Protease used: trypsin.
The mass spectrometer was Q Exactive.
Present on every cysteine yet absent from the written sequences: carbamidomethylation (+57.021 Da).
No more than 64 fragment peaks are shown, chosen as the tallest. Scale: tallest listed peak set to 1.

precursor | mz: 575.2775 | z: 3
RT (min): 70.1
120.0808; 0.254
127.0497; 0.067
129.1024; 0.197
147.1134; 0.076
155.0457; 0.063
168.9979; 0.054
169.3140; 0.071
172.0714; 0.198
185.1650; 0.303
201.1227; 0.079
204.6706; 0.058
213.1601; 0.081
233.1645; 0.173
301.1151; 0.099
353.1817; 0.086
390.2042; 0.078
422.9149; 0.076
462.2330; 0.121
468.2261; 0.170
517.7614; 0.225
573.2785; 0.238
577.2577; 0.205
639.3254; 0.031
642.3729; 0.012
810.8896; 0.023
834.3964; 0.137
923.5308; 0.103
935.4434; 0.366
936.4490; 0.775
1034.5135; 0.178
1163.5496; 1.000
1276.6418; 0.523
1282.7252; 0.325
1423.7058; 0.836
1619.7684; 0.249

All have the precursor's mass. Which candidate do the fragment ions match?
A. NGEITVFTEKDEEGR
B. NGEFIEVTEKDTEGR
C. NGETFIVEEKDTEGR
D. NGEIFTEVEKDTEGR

Option B: NGEFIEVTEKDTEGR.

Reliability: near certain, 99%
Ions assigned:
immonium F	120.08
b2-NH3	155.05
b2	172.07
internal VT	201.12
b3	301.12
y6^2	353.18
internal EFI	390.20
y4	462.23
y8^2	468.23
y9^2	517.76
y10-H2O^2	573.28
y5	577.26
y7	834.40
y8	935.44
y9	1034.51
y10	1163.55
y11	1276.64
y12	1423.71